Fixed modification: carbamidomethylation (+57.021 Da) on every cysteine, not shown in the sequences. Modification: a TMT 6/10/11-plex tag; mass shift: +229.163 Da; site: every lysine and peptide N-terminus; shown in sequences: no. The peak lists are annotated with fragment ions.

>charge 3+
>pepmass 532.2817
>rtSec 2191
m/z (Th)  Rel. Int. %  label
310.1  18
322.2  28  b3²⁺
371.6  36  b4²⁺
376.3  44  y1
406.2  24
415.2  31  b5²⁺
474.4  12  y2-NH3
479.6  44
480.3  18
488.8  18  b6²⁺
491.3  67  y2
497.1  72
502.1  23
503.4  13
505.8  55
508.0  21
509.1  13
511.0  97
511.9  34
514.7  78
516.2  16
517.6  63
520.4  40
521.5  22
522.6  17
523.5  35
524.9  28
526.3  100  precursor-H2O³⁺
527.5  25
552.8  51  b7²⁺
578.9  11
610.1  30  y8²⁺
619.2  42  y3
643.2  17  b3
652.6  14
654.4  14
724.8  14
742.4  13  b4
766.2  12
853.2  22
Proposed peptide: M(+15.99)HEVSFQDK (99%)
Monoisotopic mass: 1593.8227 Da | Bonds covered: 7 of 8 | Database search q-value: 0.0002 | Neutral mass: 1593.823 Da | Order taken from the database: H2-E3

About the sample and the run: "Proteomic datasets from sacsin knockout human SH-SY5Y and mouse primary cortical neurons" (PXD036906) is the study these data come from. Material from Mus musculus was analysed. Proteolytic enzyme: trypsin. For these spectra the fragmentation method was CID. MS2 resolution: low (0.5 m/z tolerance).